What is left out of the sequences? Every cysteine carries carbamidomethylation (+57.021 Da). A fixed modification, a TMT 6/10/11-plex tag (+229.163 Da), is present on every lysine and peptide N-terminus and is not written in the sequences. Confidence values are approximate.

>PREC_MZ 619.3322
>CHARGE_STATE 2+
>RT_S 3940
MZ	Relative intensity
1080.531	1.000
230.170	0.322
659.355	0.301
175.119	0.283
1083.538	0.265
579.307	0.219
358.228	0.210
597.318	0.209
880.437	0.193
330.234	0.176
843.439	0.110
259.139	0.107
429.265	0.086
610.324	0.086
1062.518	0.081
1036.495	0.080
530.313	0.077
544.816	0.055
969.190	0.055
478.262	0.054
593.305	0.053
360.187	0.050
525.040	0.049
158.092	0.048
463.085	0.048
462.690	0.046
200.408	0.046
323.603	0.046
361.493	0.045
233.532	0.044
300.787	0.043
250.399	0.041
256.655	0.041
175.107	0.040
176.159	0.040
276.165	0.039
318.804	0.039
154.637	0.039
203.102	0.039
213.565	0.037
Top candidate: QATETTTTR
ID confidence: 0.99
Modified residues: only the fixed ones
Monoisotopic mass: 1236.6513 Da
Mass error: -1.2 ppm
Share of listed intensity explained: 50%
Backbone bonds with an ion: 7 of 8
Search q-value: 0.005
Source protein: Clathrin interactor 1 (CLINT1, Q14677)
Residues: 266-274
Neutral mass: 1236.650 Da
Cleavage: one end was not made by the enzyme
Peak labels: y_1-NH3 158.092 | internal-TT-CO 175.107 | y_1 175.119 | internal-TT 203.102 | cleaved tag 230.170 | y_2-NH3 259.139 | y_2 276.165 | a_1 330.234 | b_1 358.228 | y_3-NH3 360.187 | b_2 429.265 | y_4 478.262 | b_3 530.313 | y_5 579.307 | parent-H2O 2+ 610.324 | b_4 659.355 | b_6-H2O 843.439 | y_8 880.437

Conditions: The material is from Homo sapiens. Sample conditions: material: lung tissue; clinical group: never-smoker lung adenocarcinoma without EGFR or ALK alteration; extract: tryptic peptides, high-pH reversed-phase fraction, global proteome; fraction: 11. The sample was digested using trypsin. The fragmentation method was HCD, and the measurements were made on Q Exactive.